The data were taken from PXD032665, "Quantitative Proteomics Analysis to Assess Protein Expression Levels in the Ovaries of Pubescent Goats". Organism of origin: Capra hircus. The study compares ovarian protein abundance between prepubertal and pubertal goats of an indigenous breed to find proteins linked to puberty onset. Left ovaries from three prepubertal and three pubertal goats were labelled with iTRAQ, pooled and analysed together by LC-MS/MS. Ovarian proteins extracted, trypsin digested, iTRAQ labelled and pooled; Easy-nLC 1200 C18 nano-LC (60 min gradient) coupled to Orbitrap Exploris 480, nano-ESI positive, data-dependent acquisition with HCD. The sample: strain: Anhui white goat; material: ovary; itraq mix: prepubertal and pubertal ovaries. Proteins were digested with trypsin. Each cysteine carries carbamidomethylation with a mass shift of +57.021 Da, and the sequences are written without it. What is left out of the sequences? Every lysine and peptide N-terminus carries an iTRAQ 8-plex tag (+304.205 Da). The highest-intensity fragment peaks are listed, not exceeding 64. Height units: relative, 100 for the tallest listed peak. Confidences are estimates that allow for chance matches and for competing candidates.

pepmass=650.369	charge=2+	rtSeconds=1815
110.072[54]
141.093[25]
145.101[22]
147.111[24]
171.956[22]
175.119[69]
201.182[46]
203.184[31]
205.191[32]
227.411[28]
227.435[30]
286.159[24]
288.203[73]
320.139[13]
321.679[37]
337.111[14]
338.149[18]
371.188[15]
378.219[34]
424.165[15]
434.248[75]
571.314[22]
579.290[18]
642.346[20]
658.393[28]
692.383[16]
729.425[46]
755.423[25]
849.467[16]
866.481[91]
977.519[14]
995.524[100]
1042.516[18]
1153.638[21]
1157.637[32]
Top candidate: EHALQELR
Match confidence: almost certain
Calculated mass: 1298.7250 Da | Matched intensity: 56% | Backbone bonds with an ion: 6 of 7 | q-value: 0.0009 | Organism: Capra hircus | Order taken from the database: Q5-E6
Interpreted peaks: 110.07 -> imm H | 175.12 -> y1+ | 288.20 -> y2+ | 378.22 -> b4++ | 434.25 -> b1+ | 571.31 -> b2+ | 642.35 -> b3+ | 658.39 -> y5+ | 729.43 -> y6+ | 755.42 -> b4+ | 849.47 -> y7-NH3+ | 866.48 -> y7+ | 995.52 -> b6-NH3+